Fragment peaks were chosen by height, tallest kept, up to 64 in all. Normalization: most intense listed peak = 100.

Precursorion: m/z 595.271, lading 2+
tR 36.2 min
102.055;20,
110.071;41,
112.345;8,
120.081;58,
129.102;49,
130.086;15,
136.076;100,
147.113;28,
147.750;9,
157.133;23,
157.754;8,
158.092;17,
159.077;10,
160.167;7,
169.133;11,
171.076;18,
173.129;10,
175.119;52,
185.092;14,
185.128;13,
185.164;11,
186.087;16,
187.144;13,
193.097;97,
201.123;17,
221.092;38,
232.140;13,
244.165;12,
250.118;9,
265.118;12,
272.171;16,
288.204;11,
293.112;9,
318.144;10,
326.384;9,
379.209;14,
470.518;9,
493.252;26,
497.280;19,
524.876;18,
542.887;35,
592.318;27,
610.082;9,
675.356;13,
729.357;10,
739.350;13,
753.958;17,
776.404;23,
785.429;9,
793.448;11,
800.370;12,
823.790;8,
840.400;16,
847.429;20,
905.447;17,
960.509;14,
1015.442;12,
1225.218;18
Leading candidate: GYETM(ox)VNFGR, very strong, 99%
PTMs: oxidation on M5 | Calculated mass: 1188.5234 Da | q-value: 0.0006
Peaks accounted for:
- 175.12: y1 +R
- 232.14: y2 +G
- 379.21: y3 +F
- 493.25: y4 +N
- 592.32: y5 +V
- 739.35: y6 +M(ox)
- 840.40: y7 +T
- 221.09: b2 +GY
- 158.09: y1-NH3
- 675.36: y6-CH4SO
- 776.40: y7-CH4SO
- 905.45: y8-CH4SO
- 193.10: a2
- 265.12: internal YE-CO
- 293.11: internal YE
- 102.06: imm(E)
- 120.08: imm(F)
- 136.08: imm(Y)

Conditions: Sample species: Homo sapiens. Experimental condition: material: lung tissue, laser capture microdissected; clinical group: non-fibrotic control. Peptides were generated by digestion with trypsin. These are HCD spectra acquired on Q Exactive HF.